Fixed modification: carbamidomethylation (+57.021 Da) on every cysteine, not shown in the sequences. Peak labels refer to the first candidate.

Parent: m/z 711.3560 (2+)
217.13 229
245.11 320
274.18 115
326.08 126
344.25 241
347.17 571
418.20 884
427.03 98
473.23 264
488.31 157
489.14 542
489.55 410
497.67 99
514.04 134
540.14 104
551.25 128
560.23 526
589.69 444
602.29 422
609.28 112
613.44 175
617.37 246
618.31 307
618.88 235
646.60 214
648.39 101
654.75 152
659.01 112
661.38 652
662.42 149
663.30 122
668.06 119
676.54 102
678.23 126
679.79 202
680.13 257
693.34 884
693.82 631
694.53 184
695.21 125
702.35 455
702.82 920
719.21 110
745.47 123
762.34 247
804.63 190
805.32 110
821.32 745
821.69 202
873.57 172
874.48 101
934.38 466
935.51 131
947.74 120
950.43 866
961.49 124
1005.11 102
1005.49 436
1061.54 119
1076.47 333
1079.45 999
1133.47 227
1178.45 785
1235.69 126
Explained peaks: b3 = 274.18, y4 = 488.31, y5 = 617.37, y11++ = 618.31, y12++ = 668.06, precursor-H2O++ = 702.35, y6 = 745.47, b8 = 805.32, y7 = 873.57, y7 M+1 = 874.48, b9 = 934.38, b9 M+1 = 935.51, y9 = 1061.54, y11 = 1235.69
Proposed peptides:
1) SVSSTSQQEDLLK	0.90
Theoretical neutral mass: 1420.7046 Da
Intensity explained: 14%
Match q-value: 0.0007
Source protein: Cilia- and flagella-associated protein 58 central coiled coil domain-containing protein (AB1Y20_019446, A0AB34JSE7)

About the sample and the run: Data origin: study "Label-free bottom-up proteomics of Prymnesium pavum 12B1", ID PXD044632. Organism of origin: Prymnesium parvum. The sample: strain: 12B1; material: lyophilized cell pellet; extract: tryptic peptides (urea/SDS lysate). The sample was digested using trypsin. These are CID spectra acquired on Orbitrap Fusion. Low-resolution MS/MS; allow 0.5 m/z on fragment masses.